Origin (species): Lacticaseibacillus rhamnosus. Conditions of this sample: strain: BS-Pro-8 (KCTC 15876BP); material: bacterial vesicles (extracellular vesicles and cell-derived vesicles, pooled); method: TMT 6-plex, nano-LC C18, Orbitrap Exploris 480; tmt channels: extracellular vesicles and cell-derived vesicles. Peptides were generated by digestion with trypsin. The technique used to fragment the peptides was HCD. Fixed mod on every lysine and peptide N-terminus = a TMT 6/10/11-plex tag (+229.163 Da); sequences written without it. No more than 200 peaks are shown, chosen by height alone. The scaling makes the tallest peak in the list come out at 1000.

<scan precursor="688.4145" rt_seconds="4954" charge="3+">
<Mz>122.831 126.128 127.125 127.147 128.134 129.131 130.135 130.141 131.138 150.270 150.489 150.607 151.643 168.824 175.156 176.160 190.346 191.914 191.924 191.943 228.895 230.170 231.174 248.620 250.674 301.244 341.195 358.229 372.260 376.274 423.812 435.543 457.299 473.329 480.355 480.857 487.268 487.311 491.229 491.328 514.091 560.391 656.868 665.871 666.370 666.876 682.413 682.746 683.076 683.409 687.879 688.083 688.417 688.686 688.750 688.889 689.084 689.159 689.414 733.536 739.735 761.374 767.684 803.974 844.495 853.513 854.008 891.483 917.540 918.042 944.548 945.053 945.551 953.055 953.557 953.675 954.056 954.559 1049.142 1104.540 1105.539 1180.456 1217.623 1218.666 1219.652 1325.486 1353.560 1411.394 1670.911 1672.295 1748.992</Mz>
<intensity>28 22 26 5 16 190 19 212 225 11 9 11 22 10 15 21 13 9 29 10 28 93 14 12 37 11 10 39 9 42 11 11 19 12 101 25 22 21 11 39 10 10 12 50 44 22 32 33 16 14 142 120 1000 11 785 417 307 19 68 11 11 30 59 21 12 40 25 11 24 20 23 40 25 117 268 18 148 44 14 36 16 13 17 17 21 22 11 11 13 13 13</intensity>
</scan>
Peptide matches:
- QVSETTNDLLKK (99%)
Modified residues: only the fixed ones; Precursor error: -1.3 ppm; Intensity explained: 61%; Bond coverage: 6 of 11; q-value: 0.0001; Neutral mass: 2062.222 Da; Order not fixed by the main ion series: S3-D8
Fragment assignments: 376.274: y1 | 733.536: y2 | 423.812: y3 2+ | 480.355: y4 2+ | 803.974: y10 2+ | 853.513: y11 2+ | 358.229: b1 | 457.299: b2 | 1104.540: b8 | 1217.623: b9 | 844.495: b11 2+ | 682.413: parent-H2O 3+ | 688.417: parent 3+ | 230.170: whole tag | 126.128: tag reporter | 127.125: tag reporter | 128.134: tag reporter | 129.131: tag reporter | 130.135: tag reporter | 130.141: tag reporter | 131.138: tag reporter | 231.174: whole tag iso1 | 480.857: y4 2+ iso1 | 682.746: parent-H2O 3+ iso1 | 683.076: parent-H2O 3+ iso2 | 683.409: parent-H2O 3+ iso3 | 688.750: parent 3+ iso1 | 689.084: parent 3+ iso2 | 689.414: parent 3+ iso3 | 854.008: y11 2+ iso1 | 1105.539: b8 iso1